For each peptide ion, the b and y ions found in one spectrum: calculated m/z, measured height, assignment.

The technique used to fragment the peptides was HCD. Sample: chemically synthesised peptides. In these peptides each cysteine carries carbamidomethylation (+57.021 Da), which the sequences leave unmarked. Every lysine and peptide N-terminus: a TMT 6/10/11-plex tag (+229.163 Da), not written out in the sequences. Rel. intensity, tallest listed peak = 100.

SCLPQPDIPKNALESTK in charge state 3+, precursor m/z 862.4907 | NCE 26
BEGIN PEAKS
- (590.317,50.0) "b(3)"
- (723.440,50.0) "y(9)++"
- (779.982,100.0) "y(10)++"
- (815.428,25.0) "b(5)"
- (886.022,25.0) "y(12)++"
- (998.578,25.0) "y(14)++"
- (1027.508,50.0) "b(7)"
END PEAKS

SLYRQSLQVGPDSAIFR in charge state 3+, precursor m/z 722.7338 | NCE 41
BEGIN PEAKS
- (175.119,73.0) "y(1)"
- (317.202,13.0) "b(1)"
- (322.187,10.0) "y(2)"
- (375.229,12.0) "b(4)++"
- (430.286,25.0) "b(2)"
- (435.271,7.0) "y(3)"
- (482.774,12.0) "b(6)++"
- (506.309,8.0) "y(4)"
- (539.316,9.0) "b(7)++"
- (593.341,100.0) "y(5)"
- (603.346,47.0) "b(8)++"
- (652.880,13.0) "b(9)++"
- (681.391,22.0) "b(10)++"
- (708.367,10.0) "y(6)"
- (709.375,3.0) "y(13)++"
- (749.451,6.0) "b(4)"
- (787.430,47.0) "b(12)++"
- (805.420,13.0) "y(7)"
- (830.946,19.0) "b(13)++"
- (862.442,45.0) "y(8)"
- (866.465,9.0) "b(14)++"
- (961.510,17.0) "y(9)"
- (996.541,5.0) "b(16)++"
- (1089.569,3.0) "y(10)"
- (1202.653,4.0) "y(11)"
- (1205.684,6.0) "b(8)"
- (1289.685,5.0) "y(12)"
- (1417.743,6.0) "y(13)"
END PEAKS

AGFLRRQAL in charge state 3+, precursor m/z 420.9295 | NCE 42
BEGIN PEAKS
- (120.081,84.0) "imm(F)"
- (132.102,18.0) "y(1)"
- (203.139,5.0) "y(2)"
- (301.207,25.0) "b(1)"
- (358.229,100.0) "b(2)"
- (387.745,13.0) "b(5)++"
- (465.795,26.0) "b(6)++"
- (480.791,4.0) "y(8)++"
- (487.299,10.0) "y(4)"
- (505.297,57.0) "b(3)"
- (618.381,9.0) "b(4)"
- (774.482,5.0) "b(5)"
END PEAKS

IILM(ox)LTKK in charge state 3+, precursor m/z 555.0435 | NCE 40
BEGIN PEAKS
- (343.254,100.0) "b(1)"
- (367.270,60.0) "y(2)++"
- (376.276,38.0) "y(1)"
- (417.794,14.0) "y(3)++"
- (456.338,69.0) "b(2)"
- (474.336,22.0) "y(4)++"
- (547.854,3.0) "y(5)++"
- (569.422,46.0) "b(3)"
- (604.396,4.0) "y(6)++"
- (644.427,6.0) "b(7)++"
- (660.938,8.0) "y(7)++"
- (716.458,6.0) "b(4)"
- (733.534,12.0) "y(2)"
- (829.542,3.0) "b(5)"
- (834.581,20.0) "y(3)"
- (930.590,1.0) "b(6)"
- (947.665,15.0) "y(4)"
END PEAKS

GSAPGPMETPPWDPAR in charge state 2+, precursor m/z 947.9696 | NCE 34
BEGIN PEAKS
- (175.119,11.1) "y(1)"
- (287.192,3.7) "b(1)"
- (343.209,100.0) "y(3)"
- (374.224,14.8) "b(2)"
- (445.261,33.3) "b(3)"
- (599.335,5.6) "b(5)"
- (725.843,1.9) "y(13)++"
- (827.428,3.7) "b(7)"
- (838.421,9.3) "y(7)"
- (956.471,11.1) "b(8)"
- (1057.519,13.0) "b(9)"
- (1296.604,1.9) "y(11)"
- (1450.678,9.3) "y(13)"
- (1552.730,9.3) "b(13)"
END PEAKS

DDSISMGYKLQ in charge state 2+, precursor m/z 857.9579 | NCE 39
BEGIN PEAKS
- (147.076,16.0) "y(1)"
- (345.197,57.0) "b(1)"
- (460.224,100.0) "b(2)"
- (547.256,68.0) "b(3)"
- (617.418,23.0) "y(3)"
- (660.340,28.0) "b(4)"
- (728.381,33.0) "b(9)++"
- (747.372,31.0) "b(5)"
- (780.482,9.0) "y(4)"
- (784.923,11.0) "b(10)++"
- (837.503,21.0) "y(5)"
- (878.413,14.0) "b(6)"
- (935.434,26.0) "b(7)"
- (968.544,13.0) "y(6)"
- (1055.576,17.0) "y(7)"
- (1098.497,18.0) "b(8)"
- (1255.692,5.0) "y(9)"
END PEAKS